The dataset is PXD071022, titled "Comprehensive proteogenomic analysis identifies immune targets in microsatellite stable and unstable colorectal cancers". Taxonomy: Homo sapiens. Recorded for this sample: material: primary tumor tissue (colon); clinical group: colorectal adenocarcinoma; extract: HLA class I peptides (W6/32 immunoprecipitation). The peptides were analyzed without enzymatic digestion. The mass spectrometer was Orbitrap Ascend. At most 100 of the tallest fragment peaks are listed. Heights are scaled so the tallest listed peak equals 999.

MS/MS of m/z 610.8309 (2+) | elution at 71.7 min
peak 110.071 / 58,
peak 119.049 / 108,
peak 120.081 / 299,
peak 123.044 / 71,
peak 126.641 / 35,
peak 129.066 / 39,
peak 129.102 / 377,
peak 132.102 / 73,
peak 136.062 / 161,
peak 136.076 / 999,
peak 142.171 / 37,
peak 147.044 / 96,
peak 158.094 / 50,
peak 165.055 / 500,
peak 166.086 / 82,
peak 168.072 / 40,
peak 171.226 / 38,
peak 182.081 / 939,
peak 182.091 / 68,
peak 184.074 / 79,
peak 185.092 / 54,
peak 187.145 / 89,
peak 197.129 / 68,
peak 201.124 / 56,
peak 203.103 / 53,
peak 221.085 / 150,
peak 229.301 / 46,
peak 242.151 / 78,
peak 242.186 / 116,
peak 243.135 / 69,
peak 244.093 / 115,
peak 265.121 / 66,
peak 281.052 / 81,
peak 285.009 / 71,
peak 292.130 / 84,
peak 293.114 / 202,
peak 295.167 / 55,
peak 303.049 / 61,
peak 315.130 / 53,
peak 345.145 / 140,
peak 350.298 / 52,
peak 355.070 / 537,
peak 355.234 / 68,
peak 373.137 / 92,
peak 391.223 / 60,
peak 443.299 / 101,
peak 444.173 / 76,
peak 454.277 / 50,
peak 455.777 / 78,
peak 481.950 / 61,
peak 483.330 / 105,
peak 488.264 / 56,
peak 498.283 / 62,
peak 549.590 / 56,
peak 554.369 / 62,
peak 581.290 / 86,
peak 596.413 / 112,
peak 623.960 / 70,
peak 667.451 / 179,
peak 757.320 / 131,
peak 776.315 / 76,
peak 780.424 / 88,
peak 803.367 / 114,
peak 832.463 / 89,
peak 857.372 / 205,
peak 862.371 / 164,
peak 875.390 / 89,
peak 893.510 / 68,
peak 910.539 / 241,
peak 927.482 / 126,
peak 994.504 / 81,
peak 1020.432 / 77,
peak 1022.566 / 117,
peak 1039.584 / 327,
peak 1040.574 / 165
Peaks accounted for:
ion	m/z
immonium Y	136.076
y1+	182.081
b2+	242.186
y2-H2O+	293.114
internal-ANE	315.130
internal-IQL	355.234
internal-NEE	373.137
internal-ANEE	444.173
b4+	483.330
b5+	596.413
b6+	667.451
b8-NH3+	893.510
b8+	910.539
b9+	1039.584
Best candidate: IKIQLANEEY
Estimated confidence: 0.99
Formula: C55H89N13O18
Calculated monoisotopic mass: 1219.6449 Da
Matched intensity: 36%
Bonds covered: 6 of 9
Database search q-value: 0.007
Protein: Vacuolar ATPase assembly protein VMA12 (VMA12, Q8N511)
Location: 106-115
Order not shown by the fragments: I1-K2, I3-Q4, N7-E8